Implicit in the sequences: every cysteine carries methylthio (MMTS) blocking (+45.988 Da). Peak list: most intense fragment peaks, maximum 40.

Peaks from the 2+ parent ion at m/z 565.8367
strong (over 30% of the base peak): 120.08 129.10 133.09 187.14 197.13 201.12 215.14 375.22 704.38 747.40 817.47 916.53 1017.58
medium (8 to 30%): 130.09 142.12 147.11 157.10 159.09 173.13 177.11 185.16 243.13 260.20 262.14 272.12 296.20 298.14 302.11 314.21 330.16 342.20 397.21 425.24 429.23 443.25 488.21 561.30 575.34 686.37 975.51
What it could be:
  ITVIESLLDK, 99%
Mods: none | Calculated monoisotopic mass: 1129.6594 Da | Matched intensity: 68% | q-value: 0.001 | Precursor neutral mass: 1129.659 Da
Assignments: 129.10 -> y1-H2O; 817.47 -> y7; 916.53 -> y8; 187.14 -> a2; 704.38 -> y6; 215.14 -> b2; 197.13 -> b2-H2O; 1017.58 -> y9; 201.12 -> internal TV; 375.22 -> y3; 173.13 -> internal TV-CO; 296.20 -> b3-H2O; 147.11 -> y1; 575.34 -> y5; 262.14 -> y2; 330.16 -> internal IES; 429.23 -> internal VIES; 443.25 -> internal TVIE; 314.21 -> b3; 130.09 -> y1-NH3; 686.37 -> y6-H2O; 342.20 -> internal VIE; 243.13 -> internal IE
Probably co-isolated: GVDLSVWDIK [z=2] - 157.10 -> b2; 260.20 -> y2; 272.12 -> b3; 561.30 -> y4; 747.40 -> y6; 975.51 -> y8

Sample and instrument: This sample is of Marchantia polymorpha origin. The enzyme used for digestion was trypsin. Spectra were acquired by HCD fragmentation; the instrument was Orbitrap Exploris 480.